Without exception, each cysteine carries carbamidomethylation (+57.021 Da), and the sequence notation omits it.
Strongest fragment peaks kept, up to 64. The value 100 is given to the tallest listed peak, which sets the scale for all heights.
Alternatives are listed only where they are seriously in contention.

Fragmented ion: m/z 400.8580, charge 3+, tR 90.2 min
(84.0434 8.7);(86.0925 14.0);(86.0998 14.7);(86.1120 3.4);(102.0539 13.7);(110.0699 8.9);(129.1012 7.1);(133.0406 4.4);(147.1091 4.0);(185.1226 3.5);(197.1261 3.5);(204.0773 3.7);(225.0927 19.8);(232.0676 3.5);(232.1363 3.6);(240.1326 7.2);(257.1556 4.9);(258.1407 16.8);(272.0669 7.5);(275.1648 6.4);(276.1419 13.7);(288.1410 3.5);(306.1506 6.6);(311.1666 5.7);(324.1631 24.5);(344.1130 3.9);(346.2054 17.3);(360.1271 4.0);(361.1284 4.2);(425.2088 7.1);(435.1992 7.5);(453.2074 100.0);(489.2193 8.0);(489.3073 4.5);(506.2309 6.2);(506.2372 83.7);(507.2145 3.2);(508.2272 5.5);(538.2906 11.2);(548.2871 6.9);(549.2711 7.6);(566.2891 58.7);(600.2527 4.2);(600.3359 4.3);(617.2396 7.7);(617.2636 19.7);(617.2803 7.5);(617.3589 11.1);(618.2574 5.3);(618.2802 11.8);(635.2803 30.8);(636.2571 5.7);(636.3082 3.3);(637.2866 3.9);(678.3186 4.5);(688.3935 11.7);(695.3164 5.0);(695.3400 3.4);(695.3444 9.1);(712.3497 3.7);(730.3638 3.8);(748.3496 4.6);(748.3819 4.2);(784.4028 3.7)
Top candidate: HSVELECAQK - 0.99
PTMs: only the fixed ones
Monoisotopic mass: 1199.5605 Da
Precursor mass error: -6.9 ppm
Share of listed intensity explained: 60%
Bond coverage: 5 of 9
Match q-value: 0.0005
From protein: 7-cyano-7-deazaguanine synthase (queC, O25356)
Species: Helicobacter pylori
Measured neutral mass: 1199.552 Da
Peaks accounted for:
m/z 84.0434: Imm-E-H2O
m/z 102.0539: Imm-E
m/z 110.0699: Imm-H
m/z 129.1012: y1-H2O
m/z 258.1407: y2-NH3
m/z 306.1506: b3-H2O
m/z 324.1631: b3
m/z 346.2054: y3
m/z 435.1992: b4-H2O
m/z 453.2074: b4
m/z 489.2193: y4-NH3
m/z 506.2372: y4
m/z 548.2871: b5-H2O
m/z 566.2891: b5
m/z 617.2636: y5-H2O
m/z 618.2574: y5-NH3
m/z 635.2803: y5
m/z 695.3400: b6
m/z 730.3638: y6-H2O

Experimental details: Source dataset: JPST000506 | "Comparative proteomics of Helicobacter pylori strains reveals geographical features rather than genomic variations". Recorded for this sample: organism: Helicobacter pylori. The digest was prepared with trypsin.